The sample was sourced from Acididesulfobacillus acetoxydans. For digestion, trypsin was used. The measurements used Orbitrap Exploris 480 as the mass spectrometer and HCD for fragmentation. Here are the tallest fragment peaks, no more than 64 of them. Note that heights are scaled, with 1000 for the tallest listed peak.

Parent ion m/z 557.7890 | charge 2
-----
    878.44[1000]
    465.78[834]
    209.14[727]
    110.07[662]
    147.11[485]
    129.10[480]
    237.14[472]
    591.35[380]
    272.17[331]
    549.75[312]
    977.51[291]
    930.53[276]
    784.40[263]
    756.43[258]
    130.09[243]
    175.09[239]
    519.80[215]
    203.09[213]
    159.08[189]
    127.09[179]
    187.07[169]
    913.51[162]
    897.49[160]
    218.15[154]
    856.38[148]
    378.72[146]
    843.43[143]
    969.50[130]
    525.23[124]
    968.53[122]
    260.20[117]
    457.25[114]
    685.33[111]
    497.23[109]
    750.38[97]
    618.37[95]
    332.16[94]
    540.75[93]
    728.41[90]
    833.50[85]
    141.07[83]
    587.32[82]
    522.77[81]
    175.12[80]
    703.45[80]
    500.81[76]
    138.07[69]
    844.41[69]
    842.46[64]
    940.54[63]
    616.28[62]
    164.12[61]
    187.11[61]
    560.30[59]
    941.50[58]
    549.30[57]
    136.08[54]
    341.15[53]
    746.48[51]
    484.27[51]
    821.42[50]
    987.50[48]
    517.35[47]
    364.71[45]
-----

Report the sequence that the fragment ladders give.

The precursor sits at m/z 557.7890 with charge 2+, so the neutral mass is 1113.563 Da.

y series, read from the C-terminus, beginning at water plus a proton (19.018):
y1 175.12: +156.10 = R
y2 272.17: +97.05 = P
y ion 587.32: +315.15 = unidentified residues
y ion 750.38: +163.06 = Y
y ion 821.42: +71.04 = A
y ion 878.44: +57.02 = G
y ion 977.51: +99.07 = V
Last y ion to whole peptide (MH+): 137.06 = H

These steps get as far as HVGAY[gap 315.15]PR, leaving the gaps open.

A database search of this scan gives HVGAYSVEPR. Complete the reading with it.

SVE accounts for the 315.15 gap (calc. 315.143).
Whole peptide: calculated 1113.557 Da, measured 1113.563.

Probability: 99%
Fragment matches: 110.07 -> imm. H, 136.08 -> imm. Y, 175.12 -> y1, 209.14 -> a2, 237.14 -> b2, 272.17 -> y2, 587.32 -> y5, 750.38 -> y6, 821.42 -> y7, 878.44 -> y8, 977.51 -> y9
Probable co-eluting peptide: AMANHPAYLK (2+, m/z 558.29): 147.11 -> y1, 203.09 -> b2, 260.20 -> y2, 525.23 -> b5, 591.35 -> y5, 728.41 -> y6, 842.46 -> y7, 856.38 -> b8